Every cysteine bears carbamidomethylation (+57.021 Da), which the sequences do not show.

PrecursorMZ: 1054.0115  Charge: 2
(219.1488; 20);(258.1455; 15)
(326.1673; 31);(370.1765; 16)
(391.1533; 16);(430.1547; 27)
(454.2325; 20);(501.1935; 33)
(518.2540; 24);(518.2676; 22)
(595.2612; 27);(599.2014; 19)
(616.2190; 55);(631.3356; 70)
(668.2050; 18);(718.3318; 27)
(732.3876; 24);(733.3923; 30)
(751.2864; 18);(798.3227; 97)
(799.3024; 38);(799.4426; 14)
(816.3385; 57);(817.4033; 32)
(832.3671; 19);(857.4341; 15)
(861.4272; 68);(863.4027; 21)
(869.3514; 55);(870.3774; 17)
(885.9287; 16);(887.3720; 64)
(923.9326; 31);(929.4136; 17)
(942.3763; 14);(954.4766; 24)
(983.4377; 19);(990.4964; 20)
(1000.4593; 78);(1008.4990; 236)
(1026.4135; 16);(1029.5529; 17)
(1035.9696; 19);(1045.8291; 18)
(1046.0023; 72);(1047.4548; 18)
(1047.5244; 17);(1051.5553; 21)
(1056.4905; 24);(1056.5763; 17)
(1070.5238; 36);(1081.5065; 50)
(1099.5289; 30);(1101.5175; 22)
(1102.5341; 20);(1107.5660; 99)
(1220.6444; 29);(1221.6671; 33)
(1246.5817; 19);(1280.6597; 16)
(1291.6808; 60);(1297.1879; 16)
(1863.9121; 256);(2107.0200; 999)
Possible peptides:
1. AEDNADSLALVFETLNQEK (confidence 0.99)
Mods: none
Monoisotopic mass: 2106.0117 Da
Precursor mass error: -1.5 ppm
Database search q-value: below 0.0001
Precursor neutral mass: 2106.008 Da
Order not shown by the fragments: A1-N4, S7-L8, N16-K19
Assignments:
(219.1488; 20) ?;(258.1455; 15) y2-H2O
(326.1673; 31) ?;(370.1765; 16) ?
(391.1533; 16) ?;(430.1547; 27) b4
(454.2325; 20) ?;(501.1935; 33) b5
(518.2540; 24) y4;(518.2676; 22) ?
(595.2612; 27) ?;(599.2014; 19) b6-NH3
(616.2190; 55) b6;(631.3356; 70) y5
(668.2050; 18) ?;(718.3318; 27) ?
(732.3876; 24) y6;(733.3923; 30) ?
(751.2864; 18) ?;(798.3227; 97) b8-H2O
(799.3024; 38) b8-NH3;(799.4426; 14) ?
(816.3385; 57) b8;(817.4033; 32) ?
(832.3671; 19) ?;(857.4341; 15) ?
(861.4272; 68) y7;(863.4027; 21) ?
(869.3514; 55) b9-H2O;(870.3774; 17) ?
(885.9287; 16) ?;(887.3720; 64) b9
(923.9326; 31) ?;(929.4136; 17) ?
(942.3763; 14) ?;(954.4766; 24) ?
(983.4377; 19) b10-NH3;(990.4964; 20) y8-H2O
(1000.4593; 78) b10;(1008.4990; 236) y8
(1026.4135; 16) ?;(1029.5529; 17) ?
(1035.9696; 19) ?;(1045.8291; 18) ?
(1046.0023; 72) ?;(1047.4548; 18) ?
(1047.5244; 17) ?;(1051.5553; 21) ?
(1056.4905; 24) ?;(1056.5763; 17) ?
(1070.5238; 36) ?;(1081.5065; 50) b11-H2O
(1099.5289; 30) b11;(1101.5175; 22) ?
(1102.5341; 20) ?;(1107.5660; 99) y9
(1220.6444; 29) y10;(1221.6671; 33) ?
(1246.5817; 19) b12;(1280.6597; 16) ?
(1291.6808; 60) y11;(1297.1879; 16) ?
(1863.9121; 256) ?;(2107.0200; 999) precursor

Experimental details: Proteins were cut into peptides with trypsin. Acquisition was done on timsTOF Pro.